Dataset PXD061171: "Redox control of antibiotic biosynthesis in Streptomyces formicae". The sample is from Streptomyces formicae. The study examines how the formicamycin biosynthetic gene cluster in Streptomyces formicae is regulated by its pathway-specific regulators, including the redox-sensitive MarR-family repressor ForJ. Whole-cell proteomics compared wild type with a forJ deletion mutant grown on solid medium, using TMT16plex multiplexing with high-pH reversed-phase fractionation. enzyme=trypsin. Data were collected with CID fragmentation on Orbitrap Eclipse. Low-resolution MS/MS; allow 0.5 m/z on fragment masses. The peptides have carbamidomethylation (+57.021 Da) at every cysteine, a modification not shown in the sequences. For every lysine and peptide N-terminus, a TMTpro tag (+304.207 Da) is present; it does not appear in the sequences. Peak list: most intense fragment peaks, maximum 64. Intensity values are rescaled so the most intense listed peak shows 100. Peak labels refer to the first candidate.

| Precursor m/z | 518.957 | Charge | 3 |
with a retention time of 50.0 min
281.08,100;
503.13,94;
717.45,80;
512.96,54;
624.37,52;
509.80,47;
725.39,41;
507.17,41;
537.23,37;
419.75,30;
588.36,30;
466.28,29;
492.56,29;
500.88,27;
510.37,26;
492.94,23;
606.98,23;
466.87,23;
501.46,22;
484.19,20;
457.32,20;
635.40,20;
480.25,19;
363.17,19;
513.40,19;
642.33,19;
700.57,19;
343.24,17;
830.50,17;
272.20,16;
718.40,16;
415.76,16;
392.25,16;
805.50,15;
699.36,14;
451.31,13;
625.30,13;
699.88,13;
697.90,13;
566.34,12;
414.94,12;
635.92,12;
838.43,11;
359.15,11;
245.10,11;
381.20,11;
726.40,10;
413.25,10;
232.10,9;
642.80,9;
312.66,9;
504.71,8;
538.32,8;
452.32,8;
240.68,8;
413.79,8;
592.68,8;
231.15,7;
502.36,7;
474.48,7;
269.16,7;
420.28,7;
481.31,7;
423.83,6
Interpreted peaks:
ion	m/z
y2 +PR	272.20
y3 +A	343.24
y4 +H	480.25
y4^2+	240.68
y5 +G	537.23
y5^2+	269.16
y6 +S	624.37
y6^2+	312.66
y7 +T	725.39
y7^2+	363.17
y8 +L	838.43
y8^2+	419.75
y9^2+ +E	484.19
b1 +S	392.25
b3 +PV	588.36
b4 +E	717.45
b5 +L	830.50
b6^2+ +T	466.28
b7^2+ +S	509.80
b9^2+ +GH	606.98
b10^2+ +A	642.33
b4-18	699.36
precursor-18^3+	512.96
y4 iso1	481.31
y6 iso1	625.30
b4 iso1	718.40
y7 iso1	726.40
Match: SPVELTSGHAPR, probability 99%
Elemental formula: C61[13C]7H112N18[15N]2O21
Theoretical neutral mass: 1553.8486 Da
Bonds covered: 9 of 11
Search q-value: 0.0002
Protein: Putative ABC transporter integral membrane protein (KY5_0390, A0A291Q1M7)
Protein positions: 130-141
Measured neutral mass: 1553.849 Da
Order not shown by the fragments: P2-V3, P11-R12